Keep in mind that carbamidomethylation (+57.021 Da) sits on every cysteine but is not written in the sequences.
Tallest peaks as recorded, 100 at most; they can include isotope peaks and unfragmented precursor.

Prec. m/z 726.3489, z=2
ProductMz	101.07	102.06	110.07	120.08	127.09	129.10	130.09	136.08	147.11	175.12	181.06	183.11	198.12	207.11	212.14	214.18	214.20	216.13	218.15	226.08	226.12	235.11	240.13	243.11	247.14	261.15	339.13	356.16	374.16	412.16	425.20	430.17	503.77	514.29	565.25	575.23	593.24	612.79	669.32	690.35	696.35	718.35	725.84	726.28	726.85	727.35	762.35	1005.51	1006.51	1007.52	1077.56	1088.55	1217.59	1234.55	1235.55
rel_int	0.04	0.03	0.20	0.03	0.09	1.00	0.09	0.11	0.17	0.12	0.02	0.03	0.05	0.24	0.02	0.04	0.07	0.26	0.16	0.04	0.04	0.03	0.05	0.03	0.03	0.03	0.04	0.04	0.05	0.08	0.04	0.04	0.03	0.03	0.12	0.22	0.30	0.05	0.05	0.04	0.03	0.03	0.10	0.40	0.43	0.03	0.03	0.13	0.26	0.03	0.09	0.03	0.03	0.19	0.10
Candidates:
  SFENQRPPYDAK [0.90]
Modifications: none
Error: -0.6 ppm
Explained intensity: 39%
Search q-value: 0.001
Neutral mass: 1450.683 Da
Stretches of unproven order: S1-F2, N4-R6, P7-D10
Fragment assignments:
ion	m/z
imm Q	101.07
imm E	102.06
imm F	120.08
y1-H2O	129.10
y1-NH3	130.09
imm Y	136.08
y1	147.11
a2	207.11
y2	218.15
b2	235.11
y6	690.35
b6	762.35
y9	1088.55
y10	1217.59
b10	1234.55
b10 13C	1235.55

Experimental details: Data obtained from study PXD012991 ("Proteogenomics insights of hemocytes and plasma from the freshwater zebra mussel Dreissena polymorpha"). The sample material stems from Dreissena polymorpha. Protease for the digest: trypsin. The data come from Q Exactive.